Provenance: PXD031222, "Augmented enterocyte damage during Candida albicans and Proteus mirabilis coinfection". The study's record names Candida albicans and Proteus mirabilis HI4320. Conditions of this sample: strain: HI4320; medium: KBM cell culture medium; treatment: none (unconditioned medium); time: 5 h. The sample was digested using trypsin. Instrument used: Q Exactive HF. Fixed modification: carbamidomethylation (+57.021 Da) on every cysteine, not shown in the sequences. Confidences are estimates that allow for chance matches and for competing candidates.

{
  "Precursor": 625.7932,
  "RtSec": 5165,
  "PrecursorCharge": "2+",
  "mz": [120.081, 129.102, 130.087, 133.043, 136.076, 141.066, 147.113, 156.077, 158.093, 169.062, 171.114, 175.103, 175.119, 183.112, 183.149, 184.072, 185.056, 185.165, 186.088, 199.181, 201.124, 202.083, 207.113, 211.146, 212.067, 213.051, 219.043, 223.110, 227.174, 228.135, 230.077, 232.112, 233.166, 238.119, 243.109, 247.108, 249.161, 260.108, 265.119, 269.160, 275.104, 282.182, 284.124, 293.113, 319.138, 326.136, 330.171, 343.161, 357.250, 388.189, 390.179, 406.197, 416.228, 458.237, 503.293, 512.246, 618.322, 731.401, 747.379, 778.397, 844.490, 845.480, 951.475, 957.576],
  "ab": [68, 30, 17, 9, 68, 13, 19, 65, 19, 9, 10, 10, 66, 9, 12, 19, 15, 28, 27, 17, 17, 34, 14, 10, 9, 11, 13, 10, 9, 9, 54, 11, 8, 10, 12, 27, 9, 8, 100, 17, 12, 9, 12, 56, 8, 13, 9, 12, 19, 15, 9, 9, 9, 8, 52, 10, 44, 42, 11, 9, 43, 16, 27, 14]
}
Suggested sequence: NDLSYAGNFLH - 98%
Matched intensity: 28% | Organism: Proteus mirabilis | Observed mass: 1249.572 Da | Cleavage: one end was not made by the enzyme | Order taken from the database: N1-D2, S4-N8
Annotated peaks:
- 136.076: Y immonium
- 120.081: F immonium
- 156.077: y1
- 230.077: b2
- 202.083: a2
- 269.160: y2
- 326.136: b3-NH3
- 243.109: int AGN
- 343.161: b3
- 213.051: b2-NH3
- 212.067: b2-H2O
- 390.179: int AGNF
- 416.228: y3
- 319.138: int GNF